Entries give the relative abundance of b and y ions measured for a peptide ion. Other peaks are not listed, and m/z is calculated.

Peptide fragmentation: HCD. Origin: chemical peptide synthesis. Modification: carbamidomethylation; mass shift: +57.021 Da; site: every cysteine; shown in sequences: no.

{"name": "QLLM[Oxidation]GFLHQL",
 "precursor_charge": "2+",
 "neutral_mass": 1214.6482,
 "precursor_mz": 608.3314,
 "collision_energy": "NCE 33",
 "mz": [242.150, 397.219, 714.393, 861.429, 974.513, 510.303, 260.160, 355.234, 502.269, 431.218, 542.784, 657.372, 487.760, 478.755, 132.102, 956.502, 1087.597, 706.359],
 "intensity": [1000, 900, 820, 570, 460, 290, 270, 250, 160, 140, 110, 110, 100, 80, 70, 70, 70, 40],
 "ion": ["b2", "y3", "y6", "y7", "y8", "y4", "y2", "b3", "b4", "y7^2+", "b9^2+", "y5", "y8^2+", "b8^2+", "y1", "b8", "y9", "b6"]}

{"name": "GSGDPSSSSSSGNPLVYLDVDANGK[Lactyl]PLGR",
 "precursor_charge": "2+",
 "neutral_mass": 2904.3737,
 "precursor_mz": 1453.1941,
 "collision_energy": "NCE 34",
 "mz": [1489.765, 442.277, 1326.701, 1798.970, 884.495, 1213.617, 1588.833, 232.140, 999.522],
 "intensity": [1000, 912, 565, 484, 432, 348, 329, 307, 258],
 "ion": ["y13", "y4", "y12", "y16", "y8", "y11", "y14", "y2", "y9"]}

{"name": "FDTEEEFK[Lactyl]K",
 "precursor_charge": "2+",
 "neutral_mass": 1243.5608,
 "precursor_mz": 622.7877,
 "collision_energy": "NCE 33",
 "mz": [982.473, 752.383, 263.103, 347.229, 623.340, 1097.500, 494.297, 881.425, 147.113, 364.150, 751.278, 493.193],
 "intensity": [1000, 846, 838, 767, 637, 572, 556, 492, 432, 145, 68, 24],
 "ion": ["y7", "y5", "b2", "y2", "y4", "y8", "y3", "y6", "y1", "b3", "b6", "b4"]}

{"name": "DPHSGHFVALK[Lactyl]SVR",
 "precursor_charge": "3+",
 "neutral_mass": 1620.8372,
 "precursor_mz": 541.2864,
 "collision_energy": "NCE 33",
 "mz": [745.457, 674.420, 844.525, 561.336, 631.258, 389.667, 361.219, 175.119, 991.594, 316.133, 705.386, 636.857, 439.201, 778.327, 337.713, 274.187, 474.720, 564.830, 281.171, 350.146, 1185.674, 213.087, 373.232, 593.341, 494.199, 948.432, 422.766, 437.178, 877.395],
 "intensity": [1000, 380, 377, 340, 207, 174, 165, 150, 129, 123, 87, 69, 61, 44, 40, 35, 31, 29, 27, 21, 21, 19, 16, 16, 15, 10, 9, 9, 9],
 "ion": ["y6", "y5", "y7", "y4", "b6", "b7^2+", "y3", "y1", "y8", "b6^2+", "y12^2+", "y11^2+", "b8^2+", "b7", "y5^2+", "y2", "b9^2+", "y9^2+", "y4^2+", "b3", "y10", "b2", "y6^2+", "y10^2+", "b5", "b9", "y7^2+", "b4", "b8"]}

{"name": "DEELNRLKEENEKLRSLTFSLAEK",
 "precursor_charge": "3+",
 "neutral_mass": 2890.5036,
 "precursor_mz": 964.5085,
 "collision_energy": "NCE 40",
 "mz": [147.113, 245.077, 374.119, 347.193, 276.155, 757.348, 1216.624, 998.527, 1099.574, 460.277, 870.432, 1127.569, 814.400, 564.288, 1203.161, 487.203, 1373.206, 1308.685, 547.309, 948.992, 601.246],
 "intensity": [1000, 510, 490, 438, 385, 250, 167, 156, 146, 125, 125, 115, 94, 83, 83, 73, 73, 62, 52, 52, 42],
 "ion": ["y1", "b2", "b3", "y3", "y2", "b6", "b20^2+", "b8", "b18^2+", "y4", "b7", "b9", "b13^2+", "b9^2+", "y20^2+", "b4", "b23^2+", "b22^2+", "y5", "b15^2+", "b5"]}

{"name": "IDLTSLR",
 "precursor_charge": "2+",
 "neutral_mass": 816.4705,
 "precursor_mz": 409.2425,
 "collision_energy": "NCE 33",
 "mz": [288.203, 704.394, 589.367, 175.119, 476.283, 375.235, 229.118, 342.202],
 "intensity": [1000, 437, 373, 265, 191, 151, 146, 4],
 "ion": ["y2", "y6", "y5", "y1", "y4", "y3", "b2", "b3"]}

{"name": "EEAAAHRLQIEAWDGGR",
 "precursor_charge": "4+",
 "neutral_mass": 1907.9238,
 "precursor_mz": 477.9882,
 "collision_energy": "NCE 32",
 "mz": [289.162, 404.189, 624.820, 590.268, 503.757, 661.305, 660.339, 175.119, 560.299, 232.140, 259.092, 330.130, 754.889, 202.598, 295.638, 439.728, 550.953, 790.348, 878.448, 1006.506],
 "intensity": [1000, 970, 240, 220, 190, 170, 160, 120, 90, 80, 60, 40, 40, 30, 30, 30, 30, 30, 30, 10],
 "ion": ["y3", "y4", "b11^2+", "y5", "b9^2+", "y6", "b12^2+", "y1", "b10^2+", "y2", "b2", "b3", "y13^2+", "y4^2+", "y5^2+", "b8^2+", "y15^3+", "y7", "b8", "b9"]}

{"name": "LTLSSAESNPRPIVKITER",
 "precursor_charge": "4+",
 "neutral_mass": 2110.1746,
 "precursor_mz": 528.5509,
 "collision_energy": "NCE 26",
 "mz": [633.022, 595.327, 892.487, 566.316, 848.971, 215.139, 666.704, 769.936, 805.455, 705.415, 537.306, 604.877, 513.626, 661.899, 518.293, 175.119, 405.209, 415.255, 470.612, 478.300, 646.388, 323.698, 955.594],
 "intensity": [1000, 910, 480, 400, 390, 370, 210, 210, 180, 160, 150, 120, 40, 40, 30, 20, 20, 20, 20, 20, 20, 10, 10],
 "ion": ["y17^3+", "y16^3+", "y16^2+", "y15^3+", "y15^2+", "b2", "y18^3+", "y13^2+", "y14^2+", "y12^2+", "y14^3+", "y10^2+", "y13^3+", "y11^2+", "y4", "y1", "y3", "b4", "y12^3+", "y8^2+", "y5", "y5^2+", "y8"]}

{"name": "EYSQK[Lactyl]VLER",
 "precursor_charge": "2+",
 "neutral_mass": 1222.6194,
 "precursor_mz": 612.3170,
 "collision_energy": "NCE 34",
 "mz": [931.521, 716.430, 516.314, 417.246, 175.119, 304.162, 844.489, 293.113, 466.264, 1094.584, 358.719, 380.145],
 "intensity": [1000, 729, 713, 638, 423, 263, 256, 88, 29, 25, 21, 14],
 "ion": ["y7", "y5", "y4", "y3", "y1", "y2", "y6", "b2", "y7^2+", "y8", "y5^2+", "b3"]}

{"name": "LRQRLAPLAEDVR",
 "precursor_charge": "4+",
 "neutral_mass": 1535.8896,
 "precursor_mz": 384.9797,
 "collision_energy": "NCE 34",
 "mz": [369.740, 274.187, 474.809, 175.119, 418.267, 389.214, 518.257, 277.680, 334.222, 510.327, 589.294, 270.192, 835.526],
 "intensity": [1000, 660, 340, 210, 190, 180, 120, 110, 90, 90, 80, 10, 10],
 "ion": ["b6^2+", "y2", "b8^2+", "y1", "b7^2+", "y3", "y4", "b4^2+", "b5^2+", "b9^2+", "y5", "b2", "b7"]}

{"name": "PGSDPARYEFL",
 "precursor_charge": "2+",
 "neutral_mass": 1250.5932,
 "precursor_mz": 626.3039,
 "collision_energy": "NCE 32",
 "mz": [895.467, 357.140, 1154.548, 973.437, 155.081, 487.222, 1097.526, 242.114, 279.170, 560.757, 1010.494, 132.102, 1120.506, 798.414, 681.331, 727.377, 844.395, 341.169, 422.701, 448.237],
 "intensity": [1000, 470, 340, 180, 170, 170, 130, 110, 90, 70, 70, 50, 50, 40, 30, 20, 20, 10, 10, 10],
 "ion": ["y7", "b4", "y10", "b9", "b2", "b9^2+", "y9", "b3", "y2", "b10^2+", "y8", "y1", "b10", "y6", "b7", "y5", "b8", "b7^2+", "b8^2+", "y7^2+"]}

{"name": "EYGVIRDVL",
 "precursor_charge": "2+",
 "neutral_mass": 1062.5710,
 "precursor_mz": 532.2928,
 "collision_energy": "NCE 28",
 "mz": [615.382, 771.472, 502.298, 132.102, 714.451, 293.113, 350.135, 932.484, 833.415, 231.170, 467.771, 934.536, 449.203, 357.729, 718.388],
 "intensity": [1000, 950, 250, 220, 120, 90, 80, 60, 50, 30, 30, 30, 20, 10, 10],
 "ion": ["y5", "y7", "y4", "y1", "y6", "b2", "b3", "b8", "b7", "y2", "y8^2+", "y8", "b4", "y6^2+", "b6"]}

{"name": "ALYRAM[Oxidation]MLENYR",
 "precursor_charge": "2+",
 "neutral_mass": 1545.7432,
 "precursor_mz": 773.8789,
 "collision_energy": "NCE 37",
 "mz": [175.119, 452.225, 825.392, 504.293, 185.128, 694.352, 581.268, 338.182, 853.406, 1209.575, 575.330, 722.365, 1043.465, 1095.533],
 "intensity": [1000, 571, 428, 406, 341, 308, 242, 187, 88, 88, 77, 77, 66, 66],
 "ion": ["y1", "y3", "y6", "b4", "b2", "y5", "y4", "y2", "b7", "b10", "b5", "b6", "y8", "b9"]}